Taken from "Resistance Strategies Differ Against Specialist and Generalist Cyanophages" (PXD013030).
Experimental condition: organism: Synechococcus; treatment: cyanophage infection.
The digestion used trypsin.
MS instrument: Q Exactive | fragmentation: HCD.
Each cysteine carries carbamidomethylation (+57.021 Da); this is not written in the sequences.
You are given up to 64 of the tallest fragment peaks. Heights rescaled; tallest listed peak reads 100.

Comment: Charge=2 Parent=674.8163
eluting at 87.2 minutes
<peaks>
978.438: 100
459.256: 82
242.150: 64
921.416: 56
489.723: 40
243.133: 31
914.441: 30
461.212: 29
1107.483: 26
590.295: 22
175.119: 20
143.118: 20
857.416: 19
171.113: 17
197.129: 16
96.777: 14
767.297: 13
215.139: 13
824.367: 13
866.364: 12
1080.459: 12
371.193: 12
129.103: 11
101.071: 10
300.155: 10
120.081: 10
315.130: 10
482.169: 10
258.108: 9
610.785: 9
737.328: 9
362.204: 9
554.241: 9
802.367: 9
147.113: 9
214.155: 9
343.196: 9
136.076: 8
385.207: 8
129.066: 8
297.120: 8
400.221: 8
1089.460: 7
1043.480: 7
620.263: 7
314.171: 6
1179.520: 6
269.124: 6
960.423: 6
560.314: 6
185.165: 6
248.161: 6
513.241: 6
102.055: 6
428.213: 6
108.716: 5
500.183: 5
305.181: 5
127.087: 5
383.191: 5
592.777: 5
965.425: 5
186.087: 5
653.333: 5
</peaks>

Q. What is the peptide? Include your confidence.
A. GALEGPSM(+15.99)MPGGTK (fairly high, 95%)

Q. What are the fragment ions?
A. 978.44: y10 | 459.26: y5 | 242.15: b3 | 921.42: y9 | 489.72: y10(2+) | 243.13: internal LE | 914.44: y10-CH4SO | 461.21: y9(2+) | 1107.48: y11 | 590.30: y6 | 857.42: y9-CH4SO | 215.14: internal LE-CO | 824.37: y8 | 371.19: b4 | 129.10: y1-H2O | 101.07: a2 | 300.16: internal LEG | 610.79: y12(2+) | 737.33: y7 | 362.20: y4 | 554.24: y11(2+) | 147.11: y1 | 214.16: a3 | 343.20: a4 | 129.07: b2 | 400.22: a5 | 1089.46: y11-H2O | 1043.48: y11-CH4SO | 314.17: internal ALE | 960.42: y10-H2O | 248.16: y2 | 102.06: immonium E | 428.21: b5 | 305.18: y3

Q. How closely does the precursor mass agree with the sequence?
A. The calculated m/z comes out at 674.8154, for an error of +1.3 ppm.

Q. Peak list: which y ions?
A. y1, y2, y3, y4, y5, y6, y7, y8, y9, y10, y11 and y12.